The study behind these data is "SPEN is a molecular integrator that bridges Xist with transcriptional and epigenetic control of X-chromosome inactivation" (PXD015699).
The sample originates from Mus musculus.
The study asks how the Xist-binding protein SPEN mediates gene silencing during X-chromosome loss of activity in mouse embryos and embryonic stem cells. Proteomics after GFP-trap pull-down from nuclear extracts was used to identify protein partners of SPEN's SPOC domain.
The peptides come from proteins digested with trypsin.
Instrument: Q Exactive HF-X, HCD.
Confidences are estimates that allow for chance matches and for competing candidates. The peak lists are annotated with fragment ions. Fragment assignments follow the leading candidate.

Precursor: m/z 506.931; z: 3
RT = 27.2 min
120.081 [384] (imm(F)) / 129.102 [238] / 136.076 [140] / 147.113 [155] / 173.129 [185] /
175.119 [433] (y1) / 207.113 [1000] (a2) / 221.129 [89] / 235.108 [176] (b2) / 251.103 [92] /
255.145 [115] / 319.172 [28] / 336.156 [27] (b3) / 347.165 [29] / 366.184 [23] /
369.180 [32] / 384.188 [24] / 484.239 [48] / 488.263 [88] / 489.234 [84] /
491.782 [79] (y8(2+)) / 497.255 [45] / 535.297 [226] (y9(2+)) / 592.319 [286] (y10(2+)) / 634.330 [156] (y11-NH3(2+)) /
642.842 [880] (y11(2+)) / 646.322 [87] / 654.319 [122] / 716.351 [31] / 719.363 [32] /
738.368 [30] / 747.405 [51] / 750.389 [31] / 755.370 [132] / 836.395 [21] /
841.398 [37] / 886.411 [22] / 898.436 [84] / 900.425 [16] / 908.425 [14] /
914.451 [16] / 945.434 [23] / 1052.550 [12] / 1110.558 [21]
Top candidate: SFTNSSNLTVHRR
Chance of being right: 0.90
Mods: none; Monoisotopic mass: 1517.7699 Da; Backbone bonds with an ion: 5 of 12; Source protein: Zinc finger protein 296 (Znf296, E9Q6W4); Protein positions: 368-380; Residues whose order the peaks leave open: S1-F2, S6-R12
Looks chimeric with: AGMTATYGSR [z=2] - y3 319.172, y6 654.319, y7 755.370, y8 886.411